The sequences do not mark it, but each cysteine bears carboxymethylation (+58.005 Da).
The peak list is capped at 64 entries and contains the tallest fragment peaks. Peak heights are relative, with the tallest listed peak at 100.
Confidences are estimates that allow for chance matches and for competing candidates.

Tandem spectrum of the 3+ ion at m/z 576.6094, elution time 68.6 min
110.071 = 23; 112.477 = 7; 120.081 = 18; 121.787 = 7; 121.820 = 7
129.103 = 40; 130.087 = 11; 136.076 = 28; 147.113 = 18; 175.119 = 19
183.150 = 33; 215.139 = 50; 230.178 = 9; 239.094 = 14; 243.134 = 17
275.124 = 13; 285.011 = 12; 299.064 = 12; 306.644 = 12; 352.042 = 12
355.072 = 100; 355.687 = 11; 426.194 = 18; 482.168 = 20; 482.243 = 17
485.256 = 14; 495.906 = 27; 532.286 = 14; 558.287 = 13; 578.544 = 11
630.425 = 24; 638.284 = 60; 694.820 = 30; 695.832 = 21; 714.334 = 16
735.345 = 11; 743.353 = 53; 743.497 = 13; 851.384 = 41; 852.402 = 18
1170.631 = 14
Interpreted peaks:
m/z 175.12: y1+ +R
m/z 485.26: y3+ +FY
m/z 714.33: y5+ +ND
m/z 851.38: y6+ +H
m/z 426.19: y6++
m/z 638.28: y10++
m/z 694.82: y11++ +L
m/z 743.35: y12++ +P
m/z 495.91: y12+++
m/z 243.13: b2+ +LE
m/z 695.83: b12++
m/z 215.14: a2+
m/z 275.12: internal-HH
m/z 110.07: immonium H
m/z 120.08: immonium F
m/z 136.08: immonium Y
Best hit: LEPLGETHHNDFYR, 99%
PTMs: none | Elemental formula: C77H110N22O24 | Theoretical neutral mass: 1726.8063 Da | Precursor mass error: +0.0 ppm | Bond coverage: 8 of 13 | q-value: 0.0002

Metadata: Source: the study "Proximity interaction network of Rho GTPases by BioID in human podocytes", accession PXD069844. The analysed material came from Homo sapiens. The sample: material: immortalized podocytes, streptavidin pulldown; treatment: BioID bait Rac1; genotype: wild type. Digestion enzyme: trypsin. The experiment used Orbitrap Fusion as its mass spectrometer.